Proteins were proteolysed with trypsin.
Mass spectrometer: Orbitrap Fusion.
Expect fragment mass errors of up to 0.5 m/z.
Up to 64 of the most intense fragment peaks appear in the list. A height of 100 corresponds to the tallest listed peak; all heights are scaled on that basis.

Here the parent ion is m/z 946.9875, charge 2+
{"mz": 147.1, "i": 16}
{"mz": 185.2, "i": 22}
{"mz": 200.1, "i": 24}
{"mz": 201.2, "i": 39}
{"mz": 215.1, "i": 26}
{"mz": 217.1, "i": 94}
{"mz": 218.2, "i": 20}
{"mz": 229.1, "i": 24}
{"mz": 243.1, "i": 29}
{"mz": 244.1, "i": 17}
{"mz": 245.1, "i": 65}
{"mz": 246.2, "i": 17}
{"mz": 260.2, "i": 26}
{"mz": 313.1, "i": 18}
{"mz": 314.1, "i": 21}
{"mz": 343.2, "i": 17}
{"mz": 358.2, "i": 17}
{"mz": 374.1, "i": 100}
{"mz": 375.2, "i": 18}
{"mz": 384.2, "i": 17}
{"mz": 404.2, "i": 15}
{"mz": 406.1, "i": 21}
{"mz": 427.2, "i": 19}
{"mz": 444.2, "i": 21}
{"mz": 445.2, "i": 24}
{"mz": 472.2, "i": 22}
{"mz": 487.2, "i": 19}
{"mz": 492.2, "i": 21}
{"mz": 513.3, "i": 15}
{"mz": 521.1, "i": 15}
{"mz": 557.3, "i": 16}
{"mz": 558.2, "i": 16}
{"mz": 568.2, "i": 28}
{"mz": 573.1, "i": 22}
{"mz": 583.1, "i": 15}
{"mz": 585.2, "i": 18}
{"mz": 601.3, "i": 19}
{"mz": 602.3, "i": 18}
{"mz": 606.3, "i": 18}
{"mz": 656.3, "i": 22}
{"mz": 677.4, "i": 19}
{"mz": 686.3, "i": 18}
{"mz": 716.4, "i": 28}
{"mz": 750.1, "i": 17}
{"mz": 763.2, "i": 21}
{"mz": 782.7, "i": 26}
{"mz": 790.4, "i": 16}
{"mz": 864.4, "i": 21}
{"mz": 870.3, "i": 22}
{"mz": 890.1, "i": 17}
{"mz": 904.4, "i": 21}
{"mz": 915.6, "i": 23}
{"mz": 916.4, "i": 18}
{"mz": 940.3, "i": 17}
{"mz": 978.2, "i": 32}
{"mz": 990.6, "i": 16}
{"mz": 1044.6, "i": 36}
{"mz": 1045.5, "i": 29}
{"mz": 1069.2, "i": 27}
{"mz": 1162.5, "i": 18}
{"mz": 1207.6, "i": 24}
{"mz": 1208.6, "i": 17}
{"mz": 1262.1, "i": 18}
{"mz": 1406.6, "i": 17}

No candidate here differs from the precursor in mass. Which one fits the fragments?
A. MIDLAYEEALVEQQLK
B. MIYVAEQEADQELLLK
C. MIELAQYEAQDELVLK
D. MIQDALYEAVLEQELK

Option: C; peptide: MIELAQYEAQDELVLK. b and y ions matched: 3 for A, 3 for B, 15 for C and 3 for D.

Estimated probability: 99%
Peak identities: 147.1 -> y1, 260.2 -> y2, 472.2 -> y4, 601.3 -> y5, 716.4 -> y6, 915.6 -> y8, 1044.6 -> y9, 1207.6 -> y10, 1406.6 -> y12, 245.1 -> b2, 374.1 -> b3, 487.2 -> b4, 558.2 -> b5, 686.3 -> b6, 243.1 -> y2-NH3, 217.1 -> a2, 375.2 -> b3 M+1, 1045.5 -> y9 M+1, 1208.6 -> y10 M+1